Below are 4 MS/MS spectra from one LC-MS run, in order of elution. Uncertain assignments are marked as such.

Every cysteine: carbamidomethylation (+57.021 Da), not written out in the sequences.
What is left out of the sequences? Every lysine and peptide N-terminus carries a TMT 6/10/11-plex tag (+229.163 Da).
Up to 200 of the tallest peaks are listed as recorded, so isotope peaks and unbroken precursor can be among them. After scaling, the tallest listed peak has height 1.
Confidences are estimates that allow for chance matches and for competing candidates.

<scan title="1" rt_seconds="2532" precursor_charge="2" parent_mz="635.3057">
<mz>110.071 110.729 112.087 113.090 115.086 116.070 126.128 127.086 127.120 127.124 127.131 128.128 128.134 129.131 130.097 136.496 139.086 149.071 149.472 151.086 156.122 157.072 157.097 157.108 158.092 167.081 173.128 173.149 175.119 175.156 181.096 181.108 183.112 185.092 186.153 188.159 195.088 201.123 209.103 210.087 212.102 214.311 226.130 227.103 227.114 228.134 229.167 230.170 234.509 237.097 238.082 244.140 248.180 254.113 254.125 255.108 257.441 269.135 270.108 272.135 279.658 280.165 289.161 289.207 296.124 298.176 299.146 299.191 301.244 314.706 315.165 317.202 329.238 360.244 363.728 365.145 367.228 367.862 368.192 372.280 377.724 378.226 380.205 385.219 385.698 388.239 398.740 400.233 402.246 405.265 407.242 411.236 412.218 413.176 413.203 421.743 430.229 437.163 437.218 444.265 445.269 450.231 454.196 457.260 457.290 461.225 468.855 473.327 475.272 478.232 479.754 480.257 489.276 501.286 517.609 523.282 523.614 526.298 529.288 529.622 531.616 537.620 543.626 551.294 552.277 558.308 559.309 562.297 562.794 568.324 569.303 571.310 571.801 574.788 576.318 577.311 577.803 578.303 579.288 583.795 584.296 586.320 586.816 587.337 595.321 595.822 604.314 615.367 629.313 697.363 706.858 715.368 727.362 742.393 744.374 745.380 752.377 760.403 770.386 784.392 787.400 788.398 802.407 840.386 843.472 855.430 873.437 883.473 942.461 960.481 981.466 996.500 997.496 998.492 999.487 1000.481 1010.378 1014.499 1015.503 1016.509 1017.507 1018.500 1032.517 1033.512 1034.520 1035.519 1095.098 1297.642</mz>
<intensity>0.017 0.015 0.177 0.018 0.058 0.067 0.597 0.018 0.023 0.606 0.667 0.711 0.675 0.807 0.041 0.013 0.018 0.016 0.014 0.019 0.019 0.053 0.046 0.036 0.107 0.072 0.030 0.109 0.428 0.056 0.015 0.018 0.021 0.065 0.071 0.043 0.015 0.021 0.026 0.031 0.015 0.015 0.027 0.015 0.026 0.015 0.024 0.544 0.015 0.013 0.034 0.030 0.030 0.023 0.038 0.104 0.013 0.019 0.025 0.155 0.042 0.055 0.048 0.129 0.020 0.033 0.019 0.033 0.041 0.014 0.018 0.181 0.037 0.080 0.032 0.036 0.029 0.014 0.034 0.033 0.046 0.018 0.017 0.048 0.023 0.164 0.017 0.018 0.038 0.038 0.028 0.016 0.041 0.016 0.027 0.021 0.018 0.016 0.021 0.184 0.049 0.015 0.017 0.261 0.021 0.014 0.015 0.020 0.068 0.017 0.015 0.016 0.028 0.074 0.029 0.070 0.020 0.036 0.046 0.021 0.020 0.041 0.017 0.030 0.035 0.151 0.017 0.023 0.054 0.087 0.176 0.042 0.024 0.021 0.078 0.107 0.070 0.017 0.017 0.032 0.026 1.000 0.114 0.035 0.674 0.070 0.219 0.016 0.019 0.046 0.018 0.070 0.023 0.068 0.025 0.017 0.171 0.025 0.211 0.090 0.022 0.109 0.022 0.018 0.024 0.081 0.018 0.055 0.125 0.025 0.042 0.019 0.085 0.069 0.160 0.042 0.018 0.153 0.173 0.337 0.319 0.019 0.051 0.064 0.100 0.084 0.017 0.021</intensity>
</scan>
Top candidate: SAS(ph)EPSLNR - strong
Modified residues: phosphorylation on S3
Cleavages seen: 7 of 8
Protein: Serine/threonine-protein kinase B-raf (BRAF, P15056)
Position in protein: 727-735
Species: Homo sapiens
Stretches of unproven order: E4-P5
Peak labels:
129.131 → reporter ion
128.128 → reporter ion
128.134 → reporter ion
127.131 → reporter ion
127.124 → reporter ion
126.128 → reporter ion
230.170 → tag ion
175.119 → y1
457.260 → b3-H3PO4
770.386 → b6-H3PO4
317.202 → b1
112.087 → imm. R-NH3
569.303 → y5-NH3
388.239 → b2
272.135 → y2-NH3
289.207 → a1
158.092 → y1-NH3
784.392 → y7-H3PO4
568.324 → y5-H2O
855.430 → y8-H3PO4
360.244 → a2
715.368 → y6
883.473 → b7-H3PO4
280.165 → PSL-H2O internal
385.219 → y3-NH3
289.161 → y2
697.363 → y6-H2O
412.218 → PSLN internal
402.246 → y3
157.108 → y1-H2O
298.176 → PSL internal
489.276 → y4
127.120 → reporter ion
113.090 → imm. R-NH3 13C
315.165 → SLN internal

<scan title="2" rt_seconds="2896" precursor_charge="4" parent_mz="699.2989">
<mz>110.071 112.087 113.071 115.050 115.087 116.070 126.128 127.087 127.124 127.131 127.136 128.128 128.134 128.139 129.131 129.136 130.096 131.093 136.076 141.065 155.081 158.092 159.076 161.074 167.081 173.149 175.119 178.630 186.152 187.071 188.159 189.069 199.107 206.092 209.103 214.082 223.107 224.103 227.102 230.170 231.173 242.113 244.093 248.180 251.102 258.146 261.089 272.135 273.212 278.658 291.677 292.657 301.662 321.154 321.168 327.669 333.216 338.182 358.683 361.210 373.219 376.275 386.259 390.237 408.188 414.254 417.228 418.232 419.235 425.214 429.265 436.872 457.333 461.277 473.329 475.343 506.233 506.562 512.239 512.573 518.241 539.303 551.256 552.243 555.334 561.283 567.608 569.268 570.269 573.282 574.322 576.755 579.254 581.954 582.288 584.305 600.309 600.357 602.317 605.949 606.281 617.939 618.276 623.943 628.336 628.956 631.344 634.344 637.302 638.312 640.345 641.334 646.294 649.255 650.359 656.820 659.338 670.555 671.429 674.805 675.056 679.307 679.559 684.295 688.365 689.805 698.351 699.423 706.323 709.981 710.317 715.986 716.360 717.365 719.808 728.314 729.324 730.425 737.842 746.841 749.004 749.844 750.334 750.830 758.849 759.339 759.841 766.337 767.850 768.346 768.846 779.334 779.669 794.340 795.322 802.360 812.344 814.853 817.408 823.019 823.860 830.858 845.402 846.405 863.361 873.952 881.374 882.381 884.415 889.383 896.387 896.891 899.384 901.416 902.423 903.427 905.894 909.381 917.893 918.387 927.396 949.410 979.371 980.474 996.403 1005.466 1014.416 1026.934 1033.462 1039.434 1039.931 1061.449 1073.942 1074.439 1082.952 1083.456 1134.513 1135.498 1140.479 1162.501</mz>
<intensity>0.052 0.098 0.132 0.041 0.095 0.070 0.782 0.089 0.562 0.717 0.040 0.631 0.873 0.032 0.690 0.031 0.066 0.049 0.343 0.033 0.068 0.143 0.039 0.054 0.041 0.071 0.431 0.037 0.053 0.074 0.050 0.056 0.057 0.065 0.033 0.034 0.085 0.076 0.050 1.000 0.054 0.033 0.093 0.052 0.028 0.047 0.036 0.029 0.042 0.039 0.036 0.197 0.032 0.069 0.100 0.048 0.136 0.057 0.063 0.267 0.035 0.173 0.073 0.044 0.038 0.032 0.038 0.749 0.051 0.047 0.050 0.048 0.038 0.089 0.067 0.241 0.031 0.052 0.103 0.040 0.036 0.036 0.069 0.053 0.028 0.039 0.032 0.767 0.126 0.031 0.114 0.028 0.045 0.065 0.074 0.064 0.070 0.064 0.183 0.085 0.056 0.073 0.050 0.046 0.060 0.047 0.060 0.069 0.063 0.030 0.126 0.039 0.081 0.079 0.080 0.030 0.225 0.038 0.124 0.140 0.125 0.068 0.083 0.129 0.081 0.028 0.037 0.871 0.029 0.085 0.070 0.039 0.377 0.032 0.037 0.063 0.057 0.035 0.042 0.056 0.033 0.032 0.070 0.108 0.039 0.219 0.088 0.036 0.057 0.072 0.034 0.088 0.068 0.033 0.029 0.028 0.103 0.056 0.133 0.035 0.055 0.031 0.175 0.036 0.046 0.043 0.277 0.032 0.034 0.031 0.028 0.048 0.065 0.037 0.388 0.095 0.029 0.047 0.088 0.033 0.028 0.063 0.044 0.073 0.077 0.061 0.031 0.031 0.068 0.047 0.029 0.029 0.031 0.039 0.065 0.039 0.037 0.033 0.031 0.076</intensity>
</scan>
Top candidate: MGPSGGEGMEPERRDS(ph)QDGSSYR - very strong
Modified residues: phosphorylation on S16
Cleavages seen: 16 of 22
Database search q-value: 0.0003
Protein: LIM and SH3 domain protein 1 (LASP1, Q14847)
Position in protein: 131-153
Species: Homo sapiens
Stretches of unproven order: P3-S4, P11-R14, S16-Q17, G19-S20
Peak labels:
230.170 → tag ion
128.134 → reporter ion
126.128 → reporter ion
569.268 → y5
418.232 → b2
127.131 → reporter ion
129.131 → reporter ion
128.128 → reporter ion
127.124 → reporter ion
175.119 → y1
902.423 → b8
716.360 → b6
136.076 → imm. Y
361.210 → b1
659.338 → b5
602.317 → b4
845.402 → b7
158.092 → y1-NH3
674.805 → parent-H3PO4 4+
333.216 → a1
817.408 → a7
684.295 → y6
570.269 → y5 13C
675.056 → parent-H3PO4 4+ 13C
574.322 → a4
112.087 → imm. R-NH3
903.427 → b8 13C
244.093 → QD internal
127.087 → GP-CO internal
223.107 → SY-CO internal
605.949 → b15 3+
688.365 → a6
996.403 → y9-H3PO4
1162.501 → b10
224.103 → GPS-H2O internal
187.071 → GE internal
768.346 → y13-H3PO4 2+ 13C
551.256 → y5-H2O
321.154 → y2-NH3
1033.462 → b9
155.081 → GP internal
584.305 → b4-H2O
1005.466 → a9
631.344 → a5
199.107 → EP-CO internal
767.850 → y13-H3PO4 2+
338.182 → y2
189.069 → GM internal
606.281 → b15 3+ 13C
161.074 → GM-CO internal
231.173 → tag ion 13C
552.243 → y5-NH3
419.235 → b2 13C
227.102 → EP internal
425.214 → y3
390.237 → a2
115.050 → GG internal
127.136 → reporter ion
159.076 → GE-CO internal
408.188 → y3-NH3
1134.513 → a10
539.303 → PERR internal
261.089 → ME internal
846.405 → b7 13C
768.846 → y13-H3PO4 2+ 13C2
884.415 → b8-H2O
794.340 → y7-H2O
242.113 → GPS internal
567.608 → b14 3+
717.365 → b6 13C
128.139 → reporter ion
129.136 → reporter ion
795.322 → y7-NH3
272.135 → RD internal
251.102 → SY internal
576.755 → y10-H3PO4 2+

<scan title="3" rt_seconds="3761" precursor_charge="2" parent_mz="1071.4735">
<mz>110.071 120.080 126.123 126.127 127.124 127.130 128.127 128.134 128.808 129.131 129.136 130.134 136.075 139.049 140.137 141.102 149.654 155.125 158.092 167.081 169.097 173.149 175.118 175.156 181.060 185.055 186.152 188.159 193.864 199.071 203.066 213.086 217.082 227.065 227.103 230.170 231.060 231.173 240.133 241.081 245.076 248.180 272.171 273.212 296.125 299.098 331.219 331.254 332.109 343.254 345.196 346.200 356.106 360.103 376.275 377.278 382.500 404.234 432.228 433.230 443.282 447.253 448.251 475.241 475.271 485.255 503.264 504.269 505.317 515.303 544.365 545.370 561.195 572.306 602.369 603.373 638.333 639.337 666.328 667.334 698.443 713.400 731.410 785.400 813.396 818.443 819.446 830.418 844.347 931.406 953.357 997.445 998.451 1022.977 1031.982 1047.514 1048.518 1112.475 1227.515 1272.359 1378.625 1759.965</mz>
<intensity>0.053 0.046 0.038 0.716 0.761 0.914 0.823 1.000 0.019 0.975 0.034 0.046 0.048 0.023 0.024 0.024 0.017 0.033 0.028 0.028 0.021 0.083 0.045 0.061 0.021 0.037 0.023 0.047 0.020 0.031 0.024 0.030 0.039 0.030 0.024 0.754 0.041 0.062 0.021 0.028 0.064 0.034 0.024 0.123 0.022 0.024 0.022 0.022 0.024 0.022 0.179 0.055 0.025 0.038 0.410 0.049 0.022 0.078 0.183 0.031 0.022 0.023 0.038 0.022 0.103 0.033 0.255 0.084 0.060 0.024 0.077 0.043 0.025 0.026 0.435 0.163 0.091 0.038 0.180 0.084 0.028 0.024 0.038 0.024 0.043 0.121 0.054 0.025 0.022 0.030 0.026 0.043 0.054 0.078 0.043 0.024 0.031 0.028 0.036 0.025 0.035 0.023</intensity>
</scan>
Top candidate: DSAYFS(ph)DNDSEPEK - very strong
Modified residues: phosphorylation on S6
Cleavages seen: 11 of 13
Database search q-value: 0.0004
Protein: Serine/threonine-protein kinase LMTK2 (LMTK2, Q8IWU2)
Position in protein: 1102-1115
Species: Homo sapiens
Stretches of unproven order: S6-D7, N8-D9
Peak labels:
128.134 → reporter ion
129.131 → reporter ion
127.130 → reporter ion
128.127 → reporter ion
127.124 → reporter ion
230.170 → tag ion
126.127 → reporter ion
602.369 → y3
376.275 → y1
503.264 → b3
432.228 → b2
666.328 → b4
345.196 → b1
603.373 → y3 13C
818.443 → y5
475.271 → a3
638.333 → a4
504.269 → b3 13C
667.334 → b4 13C
404.234 → a2
231.173 → tag ion 13C
505.317 → y2
346.200 → b1 13C
819.446 → y5 13C
377.278 → y1 13C
136.075 → imm. Y
130.134 → reporter ion
120.080 → imm. F
813.396 → b5
997.445 → b7-H3PO4
217.082 → SE internal
731.410 → y4
639.337 → a4 13C
126.123 → reporter ion
185.055 → DS-H2O internal
1378.625 → y10-H3PO4
129.136 → reporter ion
485.255 → b3-H2O
433.230 → b2 13C
199.071 → SE-H2O internal
1048.518 → y7 13C
332.109 → DSE internal
785.400 → a5
1047.514 → y7
713.400 → y4-H2O
227.103 → EP internal
203.066 → DS internal

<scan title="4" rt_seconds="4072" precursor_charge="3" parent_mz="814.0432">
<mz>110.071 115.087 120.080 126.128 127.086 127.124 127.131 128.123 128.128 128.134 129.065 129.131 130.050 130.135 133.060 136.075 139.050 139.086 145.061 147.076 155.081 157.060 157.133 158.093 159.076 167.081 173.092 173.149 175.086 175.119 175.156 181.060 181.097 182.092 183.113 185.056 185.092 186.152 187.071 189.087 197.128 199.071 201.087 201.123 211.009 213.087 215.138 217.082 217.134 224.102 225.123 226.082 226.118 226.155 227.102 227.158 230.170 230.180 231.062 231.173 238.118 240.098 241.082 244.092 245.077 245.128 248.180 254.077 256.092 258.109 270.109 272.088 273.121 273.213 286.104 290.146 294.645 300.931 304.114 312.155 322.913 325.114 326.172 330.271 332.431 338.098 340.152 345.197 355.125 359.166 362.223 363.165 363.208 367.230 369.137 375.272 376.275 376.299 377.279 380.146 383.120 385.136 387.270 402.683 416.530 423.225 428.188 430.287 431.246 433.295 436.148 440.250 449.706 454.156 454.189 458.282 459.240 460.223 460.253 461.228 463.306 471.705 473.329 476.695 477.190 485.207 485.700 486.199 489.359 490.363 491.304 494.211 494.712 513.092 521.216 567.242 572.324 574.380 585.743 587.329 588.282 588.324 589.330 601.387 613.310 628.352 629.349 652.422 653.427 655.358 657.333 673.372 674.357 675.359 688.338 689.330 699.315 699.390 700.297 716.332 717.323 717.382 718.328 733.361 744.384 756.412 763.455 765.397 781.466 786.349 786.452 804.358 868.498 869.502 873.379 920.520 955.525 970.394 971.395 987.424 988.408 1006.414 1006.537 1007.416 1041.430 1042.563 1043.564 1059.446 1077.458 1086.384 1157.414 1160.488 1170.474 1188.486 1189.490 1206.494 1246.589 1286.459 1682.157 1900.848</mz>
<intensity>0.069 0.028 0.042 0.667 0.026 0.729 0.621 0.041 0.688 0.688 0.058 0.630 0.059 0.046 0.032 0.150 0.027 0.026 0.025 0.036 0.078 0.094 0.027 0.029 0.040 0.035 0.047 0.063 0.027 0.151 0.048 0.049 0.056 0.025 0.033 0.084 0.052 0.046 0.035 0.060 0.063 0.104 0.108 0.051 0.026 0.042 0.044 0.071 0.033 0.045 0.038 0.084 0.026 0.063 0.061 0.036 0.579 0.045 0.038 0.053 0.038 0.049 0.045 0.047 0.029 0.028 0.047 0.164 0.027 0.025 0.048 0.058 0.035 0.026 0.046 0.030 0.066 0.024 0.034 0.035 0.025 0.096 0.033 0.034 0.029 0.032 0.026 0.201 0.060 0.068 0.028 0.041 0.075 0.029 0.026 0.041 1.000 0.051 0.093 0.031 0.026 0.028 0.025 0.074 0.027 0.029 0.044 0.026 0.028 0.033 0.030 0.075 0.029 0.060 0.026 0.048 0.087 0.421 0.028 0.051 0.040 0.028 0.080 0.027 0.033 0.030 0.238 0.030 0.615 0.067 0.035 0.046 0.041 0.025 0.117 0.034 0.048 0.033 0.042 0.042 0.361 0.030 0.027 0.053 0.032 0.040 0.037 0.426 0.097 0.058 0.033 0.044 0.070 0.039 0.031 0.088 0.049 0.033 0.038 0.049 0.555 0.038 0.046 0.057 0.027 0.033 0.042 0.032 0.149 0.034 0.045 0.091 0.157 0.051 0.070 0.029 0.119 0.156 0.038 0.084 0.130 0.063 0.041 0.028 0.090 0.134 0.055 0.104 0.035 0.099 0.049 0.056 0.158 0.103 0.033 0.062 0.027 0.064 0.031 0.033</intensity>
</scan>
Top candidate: DNQES(ph)SDAELSSSEYIK - weak; else DNQESS(ph)DAELSSSEYIK - very weak; else DNEQS(ph)SDAELSSSEYIK - very weak
Protein: Chromosome alignment-maintaining phosphoprotein 1 (CHAMP1, Q96JM3)
Position in protein: 622-638
Species: Homo sapiens
Peak labels, taking the likeliest candidate:
376.275 → y1
127.124 → reporter ion
128.128 → reporter ion
128.134 → reporter ion
126.128 → reporter ion
129.131 → reporter ion
127.131 → reporter ion
489.359 → y2
230.170 → tag ion
652.422 → y3
345.197 → b1
868.498 → y5
136.075 → imm. Y
781.466 → y4
1042.563 → y7
955.525 → y6
653.427 → y3 13C
377.279 → y1 13C
459.240 → b2
987.424 → b7-H3PO4
490.363 → y2 13C
1043.564 → y7 13C
231.173 → tag ion 13C
869.502 → y5 13C
699.315 → b4-NH3
130.135 → reporter ion
286.104 → SSE-H2O internal
763.455 → y4-H2O
128.123 → reporter ion
304.114 → SSE internal
380.146 → SEY internal
431.246 → a2

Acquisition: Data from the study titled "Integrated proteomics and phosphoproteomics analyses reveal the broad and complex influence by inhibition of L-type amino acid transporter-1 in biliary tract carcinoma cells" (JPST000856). Sample source (organism): Homo sapiens. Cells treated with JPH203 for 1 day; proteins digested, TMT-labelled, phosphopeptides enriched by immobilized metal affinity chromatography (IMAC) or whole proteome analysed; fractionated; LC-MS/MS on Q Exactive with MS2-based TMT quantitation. Recorded for this sample: strain: KKU-055; material: biliary tract cancer cells; extract: IMAC phosphopeptide enrichment. Digestion of the proteins employed trypsin. Instrument = Q Exactive.